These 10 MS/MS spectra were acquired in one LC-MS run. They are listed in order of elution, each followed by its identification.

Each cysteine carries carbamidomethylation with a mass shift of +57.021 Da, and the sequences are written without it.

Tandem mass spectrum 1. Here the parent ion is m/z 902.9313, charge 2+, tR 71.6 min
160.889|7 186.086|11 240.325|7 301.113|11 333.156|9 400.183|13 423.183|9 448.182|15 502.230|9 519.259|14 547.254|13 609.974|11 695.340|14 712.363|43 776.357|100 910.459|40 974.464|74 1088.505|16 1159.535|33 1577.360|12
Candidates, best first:
1. VDGQFVANPTPQQM[Oxidation]EK (0.90)
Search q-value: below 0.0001
Explained peaks: 186.086: int GQ; 301.113: int DGQ; 333.156: int GQF; 400.183: b4; 423.183: y3; 448.182: int DGQF; 519.259: a5; 547.254: b5; 712.363: y6-CH4SO; 776.357: y6; 910.459: b9-H2O; 974.464: y8; 1088.505: y9; 1159.535: y10

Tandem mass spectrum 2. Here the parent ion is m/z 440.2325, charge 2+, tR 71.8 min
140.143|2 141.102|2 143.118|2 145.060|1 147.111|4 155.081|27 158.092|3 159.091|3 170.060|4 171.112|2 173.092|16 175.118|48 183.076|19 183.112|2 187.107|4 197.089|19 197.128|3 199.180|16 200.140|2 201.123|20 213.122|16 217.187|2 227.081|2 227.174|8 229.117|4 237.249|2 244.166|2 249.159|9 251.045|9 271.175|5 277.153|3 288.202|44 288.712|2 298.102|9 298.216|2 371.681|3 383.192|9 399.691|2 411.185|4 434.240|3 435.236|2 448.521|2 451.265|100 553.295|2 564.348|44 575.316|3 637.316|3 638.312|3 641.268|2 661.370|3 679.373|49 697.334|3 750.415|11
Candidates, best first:
1. EADLYLR (0.99)
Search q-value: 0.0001
Explained peaks: 158.092: y1-NH3; 173.092: a2; 175.118: y1; 183.076: b2-H2O; 201.123: int DL-CO; 229.117: int DL; 249.159: int LY-CO; 271.175: y2-NH3; 277.153: int LY; 288.202: y2; 298.102: b3-H2O; 411.185: b4-H2O; 434.240: y3-NH3; 451.265: y3; 564.348: y4; 661.370: y5-H2O; 679.373: y5; 750.415: y6

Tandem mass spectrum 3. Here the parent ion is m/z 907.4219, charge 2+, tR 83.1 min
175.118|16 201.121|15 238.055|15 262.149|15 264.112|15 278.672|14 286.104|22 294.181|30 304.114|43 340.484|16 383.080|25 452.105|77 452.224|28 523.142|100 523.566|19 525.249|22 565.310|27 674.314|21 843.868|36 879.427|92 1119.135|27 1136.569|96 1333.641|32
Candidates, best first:
1. STDINM[Oxidation]GTVNAEINYR (0.90)
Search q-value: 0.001
Explained peaks: 175.118: y1; 201.121: int TV; 286.104: b3-H2O; 304.114: b3; 452.224: y3; 565.310: y4; 879.427: y7; 1136.569: y10; 1333.641: y12-CH4SO

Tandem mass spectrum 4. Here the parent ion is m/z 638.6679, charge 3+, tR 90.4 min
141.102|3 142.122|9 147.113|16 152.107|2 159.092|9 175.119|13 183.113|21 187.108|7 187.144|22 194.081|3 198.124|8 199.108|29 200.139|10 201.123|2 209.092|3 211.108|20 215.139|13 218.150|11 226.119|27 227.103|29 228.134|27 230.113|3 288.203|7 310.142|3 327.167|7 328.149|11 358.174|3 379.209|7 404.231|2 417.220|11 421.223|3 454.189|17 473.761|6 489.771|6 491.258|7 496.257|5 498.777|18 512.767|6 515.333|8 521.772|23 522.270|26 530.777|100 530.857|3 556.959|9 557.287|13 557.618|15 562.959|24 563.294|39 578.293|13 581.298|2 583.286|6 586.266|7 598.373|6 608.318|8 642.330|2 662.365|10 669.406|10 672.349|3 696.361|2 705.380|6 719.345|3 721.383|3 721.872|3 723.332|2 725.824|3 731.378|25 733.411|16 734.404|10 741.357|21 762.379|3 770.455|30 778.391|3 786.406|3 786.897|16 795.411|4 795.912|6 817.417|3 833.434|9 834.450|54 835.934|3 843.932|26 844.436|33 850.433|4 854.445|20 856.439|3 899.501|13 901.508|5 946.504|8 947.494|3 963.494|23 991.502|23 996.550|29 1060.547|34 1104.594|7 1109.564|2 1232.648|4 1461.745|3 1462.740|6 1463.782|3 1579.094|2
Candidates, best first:
1. LNPQTQQLHLYSSWAK (0.99)
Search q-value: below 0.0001
Explained peaks: 147.113: y1; 159.092: imm. W; 200.139: a2; 201.123: y2-NH3; 211.108: b2-NH3; 218.150: y2; 228.134: b2; 327.167: int PQT; 358.174: int QTQ; 379.209: int QLH; 404.231: y3; 491.258: y4; 496.257: y8²⁺; 521.772: b9-H2O²⁺; 522.270: b9-NH3²⁺; 530.777: b9²⁺; 562.959: y14³⁺; 563.294: y14³⁺ 13C; 578.293: y5; 583.286: int PQTQQ; 608.318: y10-NH3²⁺; 672.349: y11-NH3²⁺; 723.332: y6-H2O; 731.378: y12²⁺; 741.357: y6; 786.406: y13-H2O²⁺; 786.897: y13-NH3²⁺; 795.411: y13²⁺; 795.912: y13²⁺ 13C; 843.932: y14²⁺; 844.436: y14²⁺ 13C; 854.445: y7; 991.502: y8; 1060.547: b9; 1104.594: y9; 1232.648: y10; 1461.745: y12

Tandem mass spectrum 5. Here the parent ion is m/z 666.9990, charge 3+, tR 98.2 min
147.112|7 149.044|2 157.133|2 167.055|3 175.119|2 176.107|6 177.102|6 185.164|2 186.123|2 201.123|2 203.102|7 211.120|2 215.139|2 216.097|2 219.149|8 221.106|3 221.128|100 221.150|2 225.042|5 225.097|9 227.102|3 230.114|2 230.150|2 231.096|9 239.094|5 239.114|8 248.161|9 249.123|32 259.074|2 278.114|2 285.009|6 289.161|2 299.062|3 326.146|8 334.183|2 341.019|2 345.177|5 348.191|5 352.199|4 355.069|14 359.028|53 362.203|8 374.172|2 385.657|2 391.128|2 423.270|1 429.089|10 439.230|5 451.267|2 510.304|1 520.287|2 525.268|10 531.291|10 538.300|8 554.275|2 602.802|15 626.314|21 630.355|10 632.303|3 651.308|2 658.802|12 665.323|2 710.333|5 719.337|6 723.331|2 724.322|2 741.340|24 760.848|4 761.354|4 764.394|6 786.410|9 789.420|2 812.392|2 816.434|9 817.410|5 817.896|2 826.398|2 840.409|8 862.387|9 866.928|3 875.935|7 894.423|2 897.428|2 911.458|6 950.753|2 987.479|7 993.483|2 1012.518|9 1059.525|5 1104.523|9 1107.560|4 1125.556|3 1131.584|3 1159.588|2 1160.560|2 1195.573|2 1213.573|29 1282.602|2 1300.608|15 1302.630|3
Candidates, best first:
1. TFVLTHSPEFVDTYNTK (0.99)
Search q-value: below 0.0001
Explained peaks: 147.112: y1; 211.120: int TH-CO; 215.139: int LT; 216.097: int NT; 221.128: a2; 225.097: int HS; 227.102: int PE; 230.150: y2-H2O; 239.114: int TH; 248.161: y2; 249.123: b2; 278.114: int YN; 326.146: int THS; 345.177: y3-NH3; 348.191: b3; 352.199: int LTH; 362.203: y3; 374.172: int PEF; 439.230: int LTHS; 451.267: int VLTH; 525.268: y4; 626.314: y5; 710.333: y12-H2O²⁺; 719.337: y12²⁺; 723.331: y6-H2O; 724.322: y6-NH3; 741.340: y6; 760.848: y13-H2O²⁺; 761.354: y13-NH3²⁺; 786.410: b7; 817.896: y14-NH3²⁺; 826.398: y14²⁺; 840.409: y7; 866.928: y15-H2O²⁺; 875.935: y15²⁺; 987.479: y8; 1012.518: b9; 1131.584: a10; 1159.588: b10; 1195.573: y10-H2O; 1213.573: y10; 1282.602: y11-H2O; 1300.608: y11

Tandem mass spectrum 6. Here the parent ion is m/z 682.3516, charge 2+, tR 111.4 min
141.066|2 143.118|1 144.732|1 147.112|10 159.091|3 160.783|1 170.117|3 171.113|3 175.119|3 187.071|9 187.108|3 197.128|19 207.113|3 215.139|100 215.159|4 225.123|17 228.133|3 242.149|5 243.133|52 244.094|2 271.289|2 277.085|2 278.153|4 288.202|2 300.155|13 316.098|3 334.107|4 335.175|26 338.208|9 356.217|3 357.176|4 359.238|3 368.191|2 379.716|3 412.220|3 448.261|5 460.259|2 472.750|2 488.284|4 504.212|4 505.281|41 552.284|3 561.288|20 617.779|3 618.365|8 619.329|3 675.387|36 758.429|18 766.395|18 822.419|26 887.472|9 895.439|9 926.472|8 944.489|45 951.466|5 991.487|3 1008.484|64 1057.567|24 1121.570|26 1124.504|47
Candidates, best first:
1. EILGEM[Oxidation]GLGLGMK (0.99)
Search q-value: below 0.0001
Explained peaks: 143.118: int LG-CO; 147.112: y1; 171.113: int LG; 187.071: int GE; 215.139: a2; 225.123: b2-H2O; 228.133: int GLG; 243.133: b2; 277.085: int EM[Oxidation]; 278.153: y2; 300.155: int LGE; 316.098: int GEM[Oxidation]-H2O; 334.107: int GEM[Oxidation]; 335.175: y3; 338.208: b3-H2O; 356.217: b3; 448.261: y4; 505.281: y5; 552.284: y11-H2O²⁺; 561.288: y11²⁺; 618.365: y6; 675.387: y7; 822.419: y8; 887.472: y9-CH4SO; 944.489: y10-CH4SO; 951.466: y9; 1008.484: y10; 1057.567: y11-CH4SO; 1121.570: y11

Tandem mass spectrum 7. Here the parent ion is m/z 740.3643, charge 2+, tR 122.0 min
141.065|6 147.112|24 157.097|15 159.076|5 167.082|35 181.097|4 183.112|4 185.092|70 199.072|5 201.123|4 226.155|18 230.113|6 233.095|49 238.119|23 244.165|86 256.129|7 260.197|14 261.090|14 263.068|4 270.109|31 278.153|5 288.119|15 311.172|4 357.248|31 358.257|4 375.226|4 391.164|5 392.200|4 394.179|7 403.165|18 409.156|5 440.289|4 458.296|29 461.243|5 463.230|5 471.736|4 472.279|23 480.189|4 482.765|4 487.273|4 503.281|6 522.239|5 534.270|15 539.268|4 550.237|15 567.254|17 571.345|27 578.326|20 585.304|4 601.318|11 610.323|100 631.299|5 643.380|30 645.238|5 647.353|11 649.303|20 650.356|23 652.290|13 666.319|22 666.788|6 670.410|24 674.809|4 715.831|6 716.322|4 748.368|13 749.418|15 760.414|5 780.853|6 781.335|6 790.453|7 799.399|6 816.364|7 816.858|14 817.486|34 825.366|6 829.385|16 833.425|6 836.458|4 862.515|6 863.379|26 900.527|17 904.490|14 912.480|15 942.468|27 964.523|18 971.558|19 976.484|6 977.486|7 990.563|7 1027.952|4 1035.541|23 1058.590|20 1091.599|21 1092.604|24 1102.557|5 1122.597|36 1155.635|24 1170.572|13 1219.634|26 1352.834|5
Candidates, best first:
1. EMPSAM[Oxidation]FVVDLPK (0.99)
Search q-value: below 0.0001
Explained peaks: 147.112: y1; 226.155: y2-H2O; 233.095: a2; 238.119: int PSA-H2O; 244.165: y2; 256.129: int PSA; 261.090: b2; 357.248: y3; 394.179: int M[Oxidation]FV; 403.165: int PSAM[Oxidation]; 472.279: y4; 482.765: y8²⁺; 550.237: int PSAM[Oxidation]F; 571.345: y5; 578.326: y11-CH4SO²⁺; 601.318: y11-H2O²⁺; 610.323: y11²⁺; 645.238: b6-H2O; 649.303: int PSAM[Oxidation]FV; 670.410: y6; 817.486: y7; 964.523: y8; 971.558: y9-CH4SO; 1035.541: y9; 1058.590: y10-CH4SO; 1122.597: y10; 1155.635: y11-CH4SO; 1219.634: y11

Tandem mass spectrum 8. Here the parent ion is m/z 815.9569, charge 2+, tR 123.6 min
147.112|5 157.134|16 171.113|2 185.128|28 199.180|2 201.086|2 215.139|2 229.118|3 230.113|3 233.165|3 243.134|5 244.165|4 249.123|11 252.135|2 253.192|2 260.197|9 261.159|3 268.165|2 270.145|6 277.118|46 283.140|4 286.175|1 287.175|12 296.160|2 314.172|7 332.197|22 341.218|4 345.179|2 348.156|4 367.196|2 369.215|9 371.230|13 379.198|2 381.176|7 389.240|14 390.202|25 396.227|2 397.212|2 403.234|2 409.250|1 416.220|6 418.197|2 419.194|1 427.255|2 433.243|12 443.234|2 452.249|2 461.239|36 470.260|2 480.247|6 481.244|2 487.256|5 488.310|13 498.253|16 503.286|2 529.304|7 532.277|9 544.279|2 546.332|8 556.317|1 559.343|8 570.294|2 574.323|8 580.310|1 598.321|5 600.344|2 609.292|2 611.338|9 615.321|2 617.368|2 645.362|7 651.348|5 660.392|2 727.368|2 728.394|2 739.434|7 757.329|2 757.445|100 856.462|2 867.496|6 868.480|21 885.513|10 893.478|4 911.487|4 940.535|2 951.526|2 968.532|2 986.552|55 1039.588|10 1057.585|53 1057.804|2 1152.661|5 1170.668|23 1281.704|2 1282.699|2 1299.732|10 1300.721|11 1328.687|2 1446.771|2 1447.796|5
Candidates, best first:
1. ALFELATQPTAVELK (0.99)
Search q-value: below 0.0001
Explained peaks: 147.112: y1; 157.134: a2; 171.113: int AV; 185.128: b2; 215.139: int EL-CO; 229.118: int VE; 230.113: int TQ; 233.165: int LF-CO; 243.134: int EL; 249.123: int FE-CO; 252.135: int PTA-H2O; 260.197: y2; 261.159: int LF; 268.165: int LAT-H2O; 270.145: int PTA; 277.118: int FE; 286.175: int LAT; 296.160: int ELA-H2O; 314.172: int ELA; 332.197: b3; 369.215: int PTAV; 371.230: y3-H2O; 389.240: y3; 390.202: int LFE; 433.243: a4; 443.234: b4-H2O; 461.239: b4; 488.310: y4; 498.253: int PTAVE; 503.286: int LFEL; 529.304: y10²⁺; 546.332: a5; 556.317: b5-H2O; 559.343: y5; 574.323: b5; 611.338: int PTAVEL; 617.368: a6; 645.362: b6; 660.392: y6; 728.394: b7-H2O; 739.434: y7-H2O; 757.445: y7; 856.462: b8-H2O; 867.496: y8-H2O; 868.480: y8-NH3; 885.513: y8; 968.532: y9-H2O; 986.552: y9; 1039.588: y10-H2O; 1057.585: y10; 1152.661: y11-H2O; 1170.668: y11; 1281.704: y12-H2O; 1282.699: y12-NH3; 1446.771: y13

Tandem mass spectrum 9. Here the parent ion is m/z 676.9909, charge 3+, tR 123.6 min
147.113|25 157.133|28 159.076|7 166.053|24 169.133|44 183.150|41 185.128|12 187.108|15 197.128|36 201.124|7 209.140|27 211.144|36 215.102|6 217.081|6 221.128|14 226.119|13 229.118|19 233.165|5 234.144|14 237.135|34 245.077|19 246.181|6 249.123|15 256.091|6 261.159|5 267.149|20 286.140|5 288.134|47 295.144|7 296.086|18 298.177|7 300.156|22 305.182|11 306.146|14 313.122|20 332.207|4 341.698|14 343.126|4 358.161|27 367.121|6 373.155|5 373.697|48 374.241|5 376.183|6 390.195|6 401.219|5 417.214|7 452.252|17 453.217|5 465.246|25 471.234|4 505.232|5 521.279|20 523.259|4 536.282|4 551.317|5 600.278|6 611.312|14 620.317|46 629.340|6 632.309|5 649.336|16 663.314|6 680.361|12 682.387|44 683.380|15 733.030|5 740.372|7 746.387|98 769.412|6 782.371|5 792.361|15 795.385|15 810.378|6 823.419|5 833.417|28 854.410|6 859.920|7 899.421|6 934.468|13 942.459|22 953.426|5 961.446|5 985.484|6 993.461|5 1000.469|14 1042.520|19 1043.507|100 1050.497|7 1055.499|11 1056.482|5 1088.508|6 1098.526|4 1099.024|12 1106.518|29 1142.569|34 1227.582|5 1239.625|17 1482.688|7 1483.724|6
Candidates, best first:
1. GTFFLDEIGDTSPQM[Oxidation]QVK (0.99)
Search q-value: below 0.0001
Explained peaks: 147.113: y1; 159.076: b2; 246.181: y2; 286.140: int IGD; 288.134: b3-H2O; 300.156: int EIG; 306.146: b3; 341.698: y6-CH4SO²⁺; 358.161: int LDE; 373.155: int PQM[Oxidation]; 373.697: y6²⁺; 374.241: y3; 417.214: y7²⁺; 453.217: b4; 505.232: int FLDE; 521.279: y4; 523.259: int FFLD; 600.278: int PQM[Oxidation]QV; 632.309: y5-NH3; 649.336: y5; 663.314: b6-H2O; 682.387: y6-CH4SO; 746.387: y6; 782.371: a7; 792.361: b7-H2O; 810.378: b7; 833.417: y7; 934.468: y8; 1042.520: y10-CH4SO; 1088.508: y10-H2O; 1106.518: y10

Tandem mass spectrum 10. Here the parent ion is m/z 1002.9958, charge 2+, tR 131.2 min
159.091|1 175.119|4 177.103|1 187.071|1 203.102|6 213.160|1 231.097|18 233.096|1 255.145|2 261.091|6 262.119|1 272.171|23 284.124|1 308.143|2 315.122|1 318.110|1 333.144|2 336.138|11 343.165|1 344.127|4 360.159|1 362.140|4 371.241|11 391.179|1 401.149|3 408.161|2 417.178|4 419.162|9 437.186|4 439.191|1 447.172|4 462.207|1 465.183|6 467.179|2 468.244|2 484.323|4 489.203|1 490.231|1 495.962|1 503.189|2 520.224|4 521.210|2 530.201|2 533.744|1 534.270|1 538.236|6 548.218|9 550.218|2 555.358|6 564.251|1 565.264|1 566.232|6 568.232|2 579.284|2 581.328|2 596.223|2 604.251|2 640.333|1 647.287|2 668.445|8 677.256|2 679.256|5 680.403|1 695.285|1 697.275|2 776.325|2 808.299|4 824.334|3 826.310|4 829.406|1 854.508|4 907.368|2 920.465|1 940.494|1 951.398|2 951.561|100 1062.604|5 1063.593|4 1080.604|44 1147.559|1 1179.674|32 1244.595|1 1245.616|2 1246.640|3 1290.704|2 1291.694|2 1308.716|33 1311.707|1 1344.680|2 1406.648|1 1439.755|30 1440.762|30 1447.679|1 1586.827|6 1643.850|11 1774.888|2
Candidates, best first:
1. TEMGFMEVEPGEIALVPR (0.99)
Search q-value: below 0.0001
Explained peaks: 175.119: y1; 187.071: int GE; 203.102: a2; 213.160: int LV; 231.097: b2; 233.096: int EM-CO; 255.145: y2-NH3; 261.091: int EM; 272.171: y2; 284.124: int EPG; 318.110: int EMG; 336.138: int MGF; 344.127: b3-H2O; 360.159: int MEV; 362.140: b3; 371.241: y3; 401.149: b4-H2O; 408.161: int FME; 419.162: b4; 465.183: int EMGF; 467.179: int MGFM; 468.244: int PGEIA; 484.323: y4; 489.203: int MEVE; 538.236: a5; 548.218: b5-H2O; 555.358: y5; 566.232: b5; 581.328: int PGEIAL; 668.445: y6; 679.256: b6-H2O; 697.275: b6; 808.299: b7-H2O; 826.310: b7; 854.508: y8; 907.368: b8-H2O; 951.561: y9; 1062.604: y10-H2O; 1080.604: y10; 1179.674: y11; 1290.704: y12-H2O; 1291.694: y12-NH3; 1308.716: y12; 1439.755: y13; 1440.762: y13 13C; 1586.827: y14; 1643.850: y15; 1774.888: y16

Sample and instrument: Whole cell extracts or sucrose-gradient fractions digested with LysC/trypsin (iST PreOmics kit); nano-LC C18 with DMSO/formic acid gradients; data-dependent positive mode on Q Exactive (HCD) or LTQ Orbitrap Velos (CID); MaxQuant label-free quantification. The peptides come from proteins digested with trypsin. The fragmentation method was HCD.